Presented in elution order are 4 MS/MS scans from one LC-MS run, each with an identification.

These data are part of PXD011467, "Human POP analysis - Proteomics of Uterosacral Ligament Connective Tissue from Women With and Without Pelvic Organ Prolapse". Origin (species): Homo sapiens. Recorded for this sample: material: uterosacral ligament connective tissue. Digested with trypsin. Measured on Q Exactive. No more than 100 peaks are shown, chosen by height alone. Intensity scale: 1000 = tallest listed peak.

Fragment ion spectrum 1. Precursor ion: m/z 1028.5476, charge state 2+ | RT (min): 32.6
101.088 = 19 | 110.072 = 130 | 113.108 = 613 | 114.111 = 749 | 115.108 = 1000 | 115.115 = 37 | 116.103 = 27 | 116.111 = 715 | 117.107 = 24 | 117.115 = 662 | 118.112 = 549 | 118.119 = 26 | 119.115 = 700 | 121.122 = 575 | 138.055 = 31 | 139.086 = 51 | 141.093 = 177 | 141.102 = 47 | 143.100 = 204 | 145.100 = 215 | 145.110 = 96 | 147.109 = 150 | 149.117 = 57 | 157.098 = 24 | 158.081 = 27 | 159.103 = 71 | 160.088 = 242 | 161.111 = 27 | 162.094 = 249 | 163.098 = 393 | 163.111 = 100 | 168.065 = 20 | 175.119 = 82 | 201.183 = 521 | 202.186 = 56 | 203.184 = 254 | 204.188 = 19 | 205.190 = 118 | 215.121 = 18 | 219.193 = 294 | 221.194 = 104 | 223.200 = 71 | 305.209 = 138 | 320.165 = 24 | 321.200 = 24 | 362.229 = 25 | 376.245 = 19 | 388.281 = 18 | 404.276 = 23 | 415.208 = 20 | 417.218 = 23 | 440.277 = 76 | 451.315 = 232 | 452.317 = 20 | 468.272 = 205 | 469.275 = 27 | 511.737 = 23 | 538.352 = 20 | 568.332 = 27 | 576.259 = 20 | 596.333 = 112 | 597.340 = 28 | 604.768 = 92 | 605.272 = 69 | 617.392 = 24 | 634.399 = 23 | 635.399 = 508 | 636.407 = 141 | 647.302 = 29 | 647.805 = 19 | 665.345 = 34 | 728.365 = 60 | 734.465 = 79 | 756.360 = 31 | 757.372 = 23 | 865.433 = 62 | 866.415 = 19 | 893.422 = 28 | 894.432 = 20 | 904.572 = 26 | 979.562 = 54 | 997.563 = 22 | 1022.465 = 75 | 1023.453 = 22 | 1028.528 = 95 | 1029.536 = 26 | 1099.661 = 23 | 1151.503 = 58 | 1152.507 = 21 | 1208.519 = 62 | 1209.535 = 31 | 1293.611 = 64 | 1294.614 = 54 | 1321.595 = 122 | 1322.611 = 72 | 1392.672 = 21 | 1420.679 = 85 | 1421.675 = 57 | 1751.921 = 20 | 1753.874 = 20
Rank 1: [+304.2054]-YQC[+57.0215]HEEGLVPSK[+304.2054] selected as M+1, confident, 99%
Assigned peaks:
451.32,y1
538.35,y2
635.40,y3
734.47,y4
904.57,y6
468.27,b1
596.33,b2
756.36,b3
893.42,b4
1022.47,b5
1151.50,b6
576.26,b6++
1208.52,b7
604.77,b7++
1321.60,b8
1420.68,b9
617.39,y3-H2O
440.28,a1
568.33,a2
728.37,a3
1293.61,a8
1392.67,a9
110.07,immonium H
305.21,whole tag
113.11,tag reporter
114.11,tag reporter
115.11,tag reporter
115.12,tag reporter
116.10,tag reporter
116.11,tag reporter
117.11,tag reporter
117.12,tag reporter
118.11,tag reporter
118.12,tag reporter
119.12,tag reporter
121.12,tag reporter
452.32,y1 iso1
469.28,b1 iso1
597.34,b2 iso1
605.27,b7++ iso1
636.41,y3 iso1
894.43,b4 iso1
1152.51,b6 iso1
1294.61,a8 iso1
1421.68,b9 iso1

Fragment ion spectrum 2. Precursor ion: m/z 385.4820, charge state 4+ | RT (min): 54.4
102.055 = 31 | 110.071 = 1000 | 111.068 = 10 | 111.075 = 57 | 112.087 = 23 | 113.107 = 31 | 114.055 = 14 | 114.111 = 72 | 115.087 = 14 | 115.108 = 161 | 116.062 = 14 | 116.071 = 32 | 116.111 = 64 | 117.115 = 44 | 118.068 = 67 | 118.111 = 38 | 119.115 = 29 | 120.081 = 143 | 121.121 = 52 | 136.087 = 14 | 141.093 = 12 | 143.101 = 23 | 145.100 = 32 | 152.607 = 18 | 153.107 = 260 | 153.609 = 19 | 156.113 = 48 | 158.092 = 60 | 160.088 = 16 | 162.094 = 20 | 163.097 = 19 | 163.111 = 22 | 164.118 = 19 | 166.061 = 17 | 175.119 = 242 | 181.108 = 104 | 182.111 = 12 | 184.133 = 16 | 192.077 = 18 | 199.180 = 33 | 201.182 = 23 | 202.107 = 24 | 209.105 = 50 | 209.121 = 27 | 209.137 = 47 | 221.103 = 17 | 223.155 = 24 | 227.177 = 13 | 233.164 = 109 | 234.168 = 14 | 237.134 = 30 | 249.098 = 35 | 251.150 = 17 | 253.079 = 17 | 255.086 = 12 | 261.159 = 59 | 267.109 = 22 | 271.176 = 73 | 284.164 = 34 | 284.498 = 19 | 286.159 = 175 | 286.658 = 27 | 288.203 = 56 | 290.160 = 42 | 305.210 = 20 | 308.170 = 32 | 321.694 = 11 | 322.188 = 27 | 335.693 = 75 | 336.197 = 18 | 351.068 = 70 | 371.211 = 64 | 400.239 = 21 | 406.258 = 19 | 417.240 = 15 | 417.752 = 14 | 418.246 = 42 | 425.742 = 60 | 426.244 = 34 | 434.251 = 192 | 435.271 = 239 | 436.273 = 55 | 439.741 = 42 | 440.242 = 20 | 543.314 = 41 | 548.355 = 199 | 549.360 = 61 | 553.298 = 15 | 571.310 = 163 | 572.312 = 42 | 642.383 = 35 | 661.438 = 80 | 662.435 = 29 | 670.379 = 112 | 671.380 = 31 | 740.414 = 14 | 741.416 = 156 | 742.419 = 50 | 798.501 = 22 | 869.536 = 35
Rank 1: [+304.2054]-EHVAHLLFLR, confident, 99%
Assigned peaks:
175.12,y1
288.20,y2
435.27,y3
548.36,y4
661.44,y5
798.50,y6
869.54,y7
434.25,b1
571.31,b2
286.16,b2++
670.38,b3
335.69,b3++
741.42,b4
371.21,b4++
439.74,b5++
158.09,y1-NH3
271.18,y2-NH3
418.25,y3-NH3
553.30,b2-H2O
406.26,a1
543.31,a2
642.38,a3
209.14,int(HV-CO)
223.16,int(HL-CO)
233.16,int(LF-CO)
237.13,int(HV)
251.15,int(HL)
261.16,int(LF)
308.17,int(HVA)
322.19,int(AHL)
102.06,immonium E
110.07,immonium H
112.09,immonium R-NH3
305.21,whole tag
113.11,tag reporter
114.11,tag reporter
115.11,tag reporter
116.11,tag reporter
117.12,tag reporter
118.11,tag reporter
119.12,tag reporter
121.12,tag reporter
111.08,immonium H iso1
234.17,int(LF-CO) iso1
286.66,b2++ iso1
336.20,b3++ iso1
436.27,y3 iso1
440.24,b5++ iso1
549.36,y4 iso1
572.31,b2 iso1
671.38,b3 iso1
742.42,b4 iso1

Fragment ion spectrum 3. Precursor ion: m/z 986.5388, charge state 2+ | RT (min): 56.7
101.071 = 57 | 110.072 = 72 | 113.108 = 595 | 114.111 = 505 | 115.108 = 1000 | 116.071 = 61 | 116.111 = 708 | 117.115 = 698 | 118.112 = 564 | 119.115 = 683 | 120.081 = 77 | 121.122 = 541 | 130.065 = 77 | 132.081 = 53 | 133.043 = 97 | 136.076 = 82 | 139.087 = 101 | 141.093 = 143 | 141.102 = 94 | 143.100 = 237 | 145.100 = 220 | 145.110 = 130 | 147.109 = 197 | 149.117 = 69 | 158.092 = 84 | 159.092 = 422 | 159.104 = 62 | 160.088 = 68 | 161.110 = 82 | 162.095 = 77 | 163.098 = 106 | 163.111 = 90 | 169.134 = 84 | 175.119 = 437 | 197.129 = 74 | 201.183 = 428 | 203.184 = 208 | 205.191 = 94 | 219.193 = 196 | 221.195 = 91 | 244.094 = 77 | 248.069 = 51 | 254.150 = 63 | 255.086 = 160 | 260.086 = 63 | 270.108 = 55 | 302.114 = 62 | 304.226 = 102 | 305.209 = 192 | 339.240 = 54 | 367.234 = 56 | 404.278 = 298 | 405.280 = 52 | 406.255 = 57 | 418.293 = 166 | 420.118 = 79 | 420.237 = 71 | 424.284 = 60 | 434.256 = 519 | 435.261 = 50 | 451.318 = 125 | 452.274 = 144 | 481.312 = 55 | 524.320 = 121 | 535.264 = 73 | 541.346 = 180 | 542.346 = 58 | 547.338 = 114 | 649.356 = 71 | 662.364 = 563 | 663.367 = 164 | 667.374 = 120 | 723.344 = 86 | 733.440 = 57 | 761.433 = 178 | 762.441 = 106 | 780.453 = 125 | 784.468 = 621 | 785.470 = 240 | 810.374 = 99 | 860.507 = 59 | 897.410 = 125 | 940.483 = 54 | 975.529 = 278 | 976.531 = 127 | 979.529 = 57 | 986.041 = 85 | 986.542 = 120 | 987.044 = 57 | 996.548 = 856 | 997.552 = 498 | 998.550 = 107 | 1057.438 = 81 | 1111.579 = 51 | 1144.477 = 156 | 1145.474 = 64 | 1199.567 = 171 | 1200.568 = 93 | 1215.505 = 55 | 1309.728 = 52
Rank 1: [+304.2054]-ELDVVDPDGSVPVGLR selected as M+1, confident, 99%
Assigned peaks:
175.12,y1
541.35,y5
784.47,y8
996.55,y10
1111.58,y11
1309.73,y13
434.26,b1
547.34,b2
662.36,b3
761.43,b4
860.51,b5
975.53,b6
158.09,y1-NH3
524.32,y5-NH3
979.53,y10-NH3
406.26,a1
733.44,a4
986.04,parent++
254.15,int(PVG)
260.09,int(DGS)
270.11,int(PDG)
367.23,int(PVGL)
113.11,tag reporter
114.11,tag reporter
115.11,tag reporter
116.11,tag reporter
117.12,tag reporter
118.11,tag reporter
119.12,tag reporter
121.12,tag reporter
435.26,b1 iso1
542.35,y5 iso1
663.37,b3 iso1
762.44,b4 iso1
785.47,y8 iso1
976.53,b6 iso1
986.54,parent++ iso1
987.04,parent++ iso2
997.55,y10 iso1
998.55,y10 iso2

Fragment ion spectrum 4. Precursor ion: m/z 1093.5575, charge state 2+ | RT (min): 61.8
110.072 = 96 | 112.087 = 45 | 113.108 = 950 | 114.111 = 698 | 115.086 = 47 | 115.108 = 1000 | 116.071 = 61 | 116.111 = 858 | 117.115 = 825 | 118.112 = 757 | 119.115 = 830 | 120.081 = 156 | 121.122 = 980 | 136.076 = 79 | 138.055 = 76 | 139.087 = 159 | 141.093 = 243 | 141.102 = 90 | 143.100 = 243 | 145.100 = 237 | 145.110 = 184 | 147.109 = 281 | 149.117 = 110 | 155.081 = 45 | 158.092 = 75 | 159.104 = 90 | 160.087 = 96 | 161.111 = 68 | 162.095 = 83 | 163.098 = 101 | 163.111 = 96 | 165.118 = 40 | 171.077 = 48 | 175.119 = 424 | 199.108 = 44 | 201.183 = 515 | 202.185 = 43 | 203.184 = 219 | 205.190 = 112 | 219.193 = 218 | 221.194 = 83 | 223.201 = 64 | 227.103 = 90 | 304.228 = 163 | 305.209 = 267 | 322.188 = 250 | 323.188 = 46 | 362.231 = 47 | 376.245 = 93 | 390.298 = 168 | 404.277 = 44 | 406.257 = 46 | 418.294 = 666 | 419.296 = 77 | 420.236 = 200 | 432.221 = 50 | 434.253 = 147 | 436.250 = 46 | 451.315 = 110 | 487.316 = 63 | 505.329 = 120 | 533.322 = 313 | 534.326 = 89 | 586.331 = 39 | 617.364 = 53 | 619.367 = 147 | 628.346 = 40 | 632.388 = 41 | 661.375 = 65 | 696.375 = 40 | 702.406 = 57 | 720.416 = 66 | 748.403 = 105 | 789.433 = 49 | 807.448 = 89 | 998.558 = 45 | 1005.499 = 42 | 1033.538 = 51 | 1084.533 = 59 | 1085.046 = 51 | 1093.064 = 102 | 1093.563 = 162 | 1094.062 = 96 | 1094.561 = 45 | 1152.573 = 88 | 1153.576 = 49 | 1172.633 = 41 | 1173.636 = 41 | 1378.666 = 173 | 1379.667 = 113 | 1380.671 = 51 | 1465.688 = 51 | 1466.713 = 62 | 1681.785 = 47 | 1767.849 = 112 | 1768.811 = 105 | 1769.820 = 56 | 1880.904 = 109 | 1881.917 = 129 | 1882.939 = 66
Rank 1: [+304.2054]-LSNTSPEFQEMSLLER selected as M+1, confident, 99%
Assigned peaks:
175.12,y1
617.36,y5
748.40,y6
1005.50,y8
1152.57,y9
1378.67,y11
1465.69,y12
1767.85,y15
418.29,b1
505.33,b2
619.37,b3
720.42,b4
807.45,b5
1033.54,b7
158.09,y1-NH3
487.32,b2-H2O
702.41,b4-H2O
789.43,b5-H2O
390.30,a1
1084.53,parent-NH3++
112.09,immonium R-NH3
305.21,whole tag
113.11,tag reporter
114.11,tag reporter
115.11,tag reporter
116.11,tag reporter
117.12,tag reporter
118.11,tag reporter
119.12,tag reporter
121.12,tag reporter
419.30,b1 iso1
1153.58,y9 iso1
1379.67,y11 iso1
1380.67,y11 iso2